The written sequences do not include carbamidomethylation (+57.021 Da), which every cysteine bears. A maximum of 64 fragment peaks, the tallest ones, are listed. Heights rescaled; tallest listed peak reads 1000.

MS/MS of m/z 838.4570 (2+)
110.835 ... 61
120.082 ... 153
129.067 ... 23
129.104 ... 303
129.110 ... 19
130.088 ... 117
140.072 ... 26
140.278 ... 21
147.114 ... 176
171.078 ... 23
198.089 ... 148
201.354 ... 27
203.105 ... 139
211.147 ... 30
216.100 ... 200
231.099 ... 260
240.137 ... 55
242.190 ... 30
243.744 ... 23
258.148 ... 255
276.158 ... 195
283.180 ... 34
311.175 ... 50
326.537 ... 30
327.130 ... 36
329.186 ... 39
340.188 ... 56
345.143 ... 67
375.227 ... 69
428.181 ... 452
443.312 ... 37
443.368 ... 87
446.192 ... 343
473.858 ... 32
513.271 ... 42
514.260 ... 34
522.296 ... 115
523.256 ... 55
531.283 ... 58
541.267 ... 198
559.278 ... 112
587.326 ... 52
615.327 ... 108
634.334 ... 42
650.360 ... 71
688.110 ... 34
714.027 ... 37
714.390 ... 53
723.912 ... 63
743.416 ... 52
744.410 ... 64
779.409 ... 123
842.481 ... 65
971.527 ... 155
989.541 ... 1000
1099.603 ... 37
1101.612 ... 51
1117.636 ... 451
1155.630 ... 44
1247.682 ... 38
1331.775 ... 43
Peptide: TENTIKPLEQFVEK
Chance of being right: 99%
Modifications: none | Monoisotopic mass: 1674.8829 Da | Error: +9.9 ppm | Share of listed intensity explained: 79% | From protein: T-box transcription factor TBX20 (TBX20, Q9UMR3) | Position in protein: 35-48 | Precursor neutral mass: 1674.899 Da
What each peak is: 120.082 [immonium F] | 129.104 [y1-18] | 130.088 [y1-17] | 147.114 [y1] | 198.089 [internal NT-18] | 203.105 [a2] | 211.147 [internal PL] | 216.100 [internal NT] | 231.099 [b2] | 242.190 [internal IK] | 258.148 [y2-18] | 276.158 [y2] | 311.175 [internal NTI-18] | 327.130 [b3-18] | 329.186 [internal NTI] | 340.188 [internal PLE] | 345.143 [b3] | 375.227 [y3] | 428.181 [b4-18] | 446.192 [b4] | 522.296 [y4] | 531.283 [a5] | 541.267 [b5-18] | 559.278 [b5] | 650.360 [y5] | 714.390 [internal PLEQFV] | 971.527 [y8-18] | 989.541 [y8] | 1117.636 [y9] | 1331.775 [y11]

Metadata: The biological material was derived from Homo sapiens. Precursors were fragmented using HCD.